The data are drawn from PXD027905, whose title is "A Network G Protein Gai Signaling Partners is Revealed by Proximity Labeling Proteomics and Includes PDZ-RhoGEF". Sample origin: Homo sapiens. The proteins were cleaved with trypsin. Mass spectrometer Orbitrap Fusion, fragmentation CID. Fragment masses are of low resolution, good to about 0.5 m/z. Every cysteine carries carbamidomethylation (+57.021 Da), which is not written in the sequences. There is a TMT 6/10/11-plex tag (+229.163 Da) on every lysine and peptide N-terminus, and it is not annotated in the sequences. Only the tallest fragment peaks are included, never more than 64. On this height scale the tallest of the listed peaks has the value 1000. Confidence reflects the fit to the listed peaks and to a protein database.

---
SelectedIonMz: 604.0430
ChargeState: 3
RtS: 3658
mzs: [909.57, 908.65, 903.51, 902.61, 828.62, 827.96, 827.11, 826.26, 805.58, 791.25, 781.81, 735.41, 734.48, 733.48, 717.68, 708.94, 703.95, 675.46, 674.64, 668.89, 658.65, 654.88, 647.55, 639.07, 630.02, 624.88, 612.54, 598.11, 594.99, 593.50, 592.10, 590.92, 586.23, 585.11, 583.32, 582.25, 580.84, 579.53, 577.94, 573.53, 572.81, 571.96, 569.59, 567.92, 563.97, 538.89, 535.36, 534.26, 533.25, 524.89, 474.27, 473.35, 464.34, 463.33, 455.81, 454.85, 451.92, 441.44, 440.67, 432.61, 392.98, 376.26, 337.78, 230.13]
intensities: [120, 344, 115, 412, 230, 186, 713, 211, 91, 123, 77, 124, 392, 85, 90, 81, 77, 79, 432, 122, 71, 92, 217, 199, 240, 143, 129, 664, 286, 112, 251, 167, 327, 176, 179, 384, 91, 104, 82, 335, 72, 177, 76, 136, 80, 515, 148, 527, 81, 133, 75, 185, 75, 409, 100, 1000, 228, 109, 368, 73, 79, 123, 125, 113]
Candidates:
  SKPHPASLASK: very strong
Matched intensity: 55%
Protein's organism: Homo sapiens
Residues the ladder does not order: S1-K2, P3-H4
Assignments: 376.26 y1 | 463.33 y2 | 534.26 y3 | 647.55 y4 | 734.48 y5 | 805.58 y6 | 902.61 y7 | 451.92 y7++ | 337.78 b2++ | 908.65 b4 | 454.85 b4++ | 538.89 b6++ | 582.25 b7++ | 639.07 b8++ | 674.64 b9++ | 573.53 b7-H2O++ | 630.02 b8-H2O++ | 708.94 b10-H2O++ | 598.11 precursor-H2O+++ | 464.34 y2 iso1 | 535.36 y3 iso1 | 735.41 y5 iso1 | 903.51 y7 iso1 | 909.57 b4 iso1